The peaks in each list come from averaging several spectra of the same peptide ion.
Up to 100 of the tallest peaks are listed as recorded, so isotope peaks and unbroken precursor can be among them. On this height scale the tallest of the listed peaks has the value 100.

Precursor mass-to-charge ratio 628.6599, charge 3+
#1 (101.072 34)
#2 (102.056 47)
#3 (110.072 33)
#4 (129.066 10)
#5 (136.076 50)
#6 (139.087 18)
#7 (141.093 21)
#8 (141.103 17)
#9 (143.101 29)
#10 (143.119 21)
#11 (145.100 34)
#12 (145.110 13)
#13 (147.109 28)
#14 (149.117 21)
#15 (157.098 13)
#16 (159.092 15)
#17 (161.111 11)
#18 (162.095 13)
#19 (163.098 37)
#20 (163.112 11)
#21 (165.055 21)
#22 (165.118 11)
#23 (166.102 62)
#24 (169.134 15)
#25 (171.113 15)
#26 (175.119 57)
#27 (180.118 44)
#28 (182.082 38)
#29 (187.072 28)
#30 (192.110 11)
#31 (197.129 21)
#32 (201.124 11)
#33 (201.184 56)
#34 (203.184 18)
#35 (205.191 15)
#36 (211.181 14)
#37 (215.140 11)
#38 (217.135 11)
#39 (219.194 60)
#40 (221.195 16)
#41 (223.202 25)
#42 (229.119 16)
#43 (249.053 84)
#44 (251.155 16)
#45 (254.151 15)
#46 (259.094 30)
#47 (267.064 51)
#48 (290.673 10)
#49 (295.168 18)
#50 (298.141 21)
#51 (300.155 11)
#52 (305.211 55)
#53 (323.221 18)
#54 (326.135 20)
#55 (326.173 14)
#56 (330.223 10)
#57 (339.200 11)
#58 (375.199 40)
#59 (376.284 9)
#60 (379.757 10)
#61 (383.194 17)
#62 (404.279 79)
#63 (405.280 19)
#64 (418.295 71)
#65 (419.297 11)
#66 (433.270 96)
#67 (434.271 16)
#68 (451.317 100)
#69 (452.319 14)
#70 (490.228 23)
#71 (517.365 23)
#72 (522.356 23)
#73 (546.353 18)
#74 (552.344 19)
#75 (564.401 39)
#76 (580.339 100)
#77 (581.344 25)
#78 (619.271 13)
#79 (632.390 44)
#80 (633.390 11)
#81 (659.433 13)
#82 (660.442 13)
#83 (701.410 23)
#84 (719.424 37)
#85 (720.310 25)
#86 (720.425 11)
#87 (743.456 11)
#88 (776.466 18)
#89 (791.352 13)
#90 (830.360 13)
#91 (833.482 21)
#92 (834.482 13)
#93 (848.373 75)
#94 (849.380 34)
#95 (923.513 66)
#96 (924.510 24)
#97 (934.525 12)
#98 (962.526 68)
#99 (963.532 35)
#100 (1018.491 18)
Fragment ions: 175.119 (y1 +R), 375.199 (y3 +AE), 490.228 (y4 +D), 619.271 (y5 +E), 720.310 (y6 +T), 791.352 (y7 +A), 848.373 (y8 +G), 1018.491 (y10 +GI), 404.279 (b1 +[+304.2054]-V), 517.365 (b2 +L), 632.390 (b3 +D), 719.424 (b4 +S), 923.513 (b6 +FG), 830.360 (y8-H2O), 701.410 (b4-H2O), 376.284 (a1), 102.056 (Imm-E), 305.211 (tag ion), 405.280 (b1 13C), 633.390 (b3 13C), 720.425 (b4 13C), 849.380 (y8 13C), 924.510 (b6 13C)
Possible identities: {"[+304.2054]-VLDSFGIGATEDAER": 0.99}
PTMs: an iTRAQ 8-plex tag on the N-terminus; Molecular formula: C74[13C]7H130N21[15N]O29; Explained intensity: 27%; Cleavages seen: 13 of 14; Residues whose order the peaks leave open: A13-E14

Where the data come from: The sample under study is from Escherichia coli. Which fragmentation method? HCD.